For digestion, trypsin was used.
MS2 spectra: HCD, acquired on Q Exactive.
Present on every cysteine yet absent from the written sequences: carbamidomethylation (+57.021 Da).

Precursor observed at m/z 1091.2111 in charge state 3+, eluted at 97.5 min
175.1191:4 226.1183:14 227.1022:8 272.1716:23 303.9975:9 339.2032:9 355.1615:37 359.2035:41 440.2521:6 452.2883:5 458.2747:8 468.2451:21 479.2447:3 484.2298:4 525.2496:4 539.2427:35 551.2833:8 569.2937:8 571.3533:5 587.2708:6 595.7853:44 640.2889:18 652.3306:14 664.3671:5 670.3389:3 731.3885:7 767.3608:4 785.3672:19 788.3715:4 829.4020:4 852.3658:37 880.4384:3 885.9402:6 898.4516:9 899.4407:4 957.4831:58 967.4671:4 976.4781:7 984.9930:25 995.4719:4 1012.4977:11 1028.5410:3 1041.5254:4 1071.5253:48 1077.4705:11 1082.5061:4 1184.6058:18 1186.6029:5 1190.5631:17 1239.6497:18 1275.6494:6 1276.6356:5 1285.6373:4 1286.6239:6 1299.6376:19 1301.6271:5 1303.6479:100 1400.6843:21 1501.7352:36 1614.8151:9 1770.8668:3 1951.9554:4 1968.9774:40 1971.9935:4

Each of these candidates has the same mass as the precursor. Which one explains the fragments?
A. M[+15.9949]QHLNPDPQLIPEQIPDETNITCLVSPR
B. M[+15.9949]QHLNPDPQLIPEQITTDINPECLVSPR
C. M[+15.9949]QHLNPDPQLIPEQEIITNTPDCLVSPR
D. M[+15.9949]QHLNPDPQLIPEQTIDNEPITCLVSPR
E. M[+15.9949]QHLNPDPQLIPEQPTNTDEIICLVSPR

Option: B; peptide: M[+15.9949]QHLNPDPQLIPEQITTDINPECLVSPR.

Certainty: 99%
Ions assigned: [(1303.65, "b11"), (957.48, "y8"), (1071.53, "y9"), (595.79, "b10++"), (359.20, "y3"), (1968.98, "y17"), (852.37, "b7"), (355.16, "int. PEQ"), (1501.74, "y13"), (539.24, "b9++"), (984.99, "y17++"), (272.17, "y2"), (1400.68, "b12"), (468.25, "int. IPEQ"), (1299.64, "y11"), (640.29, "b5"), (1239.65, "b11-CH4SO"), (1184.61, "y10"), (1190.56, "b10"), (226.12, "int. PQ"), (652.33, "b11++"), (1077.47, "b9"), (339.20, "int. PQL"), (1614.82, "y14"), (569.29, "int. PEQIT"), (551.28, "int. PDPQL"), (227.10, "int. PE"), (458.27, "y4"), (731.39, "y6"), (976.48, "y17-NH3++"), (1286.62, "b11-NH3"), (1275.65, "a11"), (587.27, "b10-NH3++"), (885.94, "b15++"), (452.29, "int. PQLI"), (571.35, "y5"), (664.37, "int. PDPQLI"), (175.12, "y1"), (1285.64, "b11-H2O"), (1951.96, "y17-NH3"), (829.40, "b14++"), (788.37, "b7-CH4SO"), (1041.53, "y18++"), (479.24, "y8++"), (670.34, "int. PEQITT"), (1770.87, "b15")]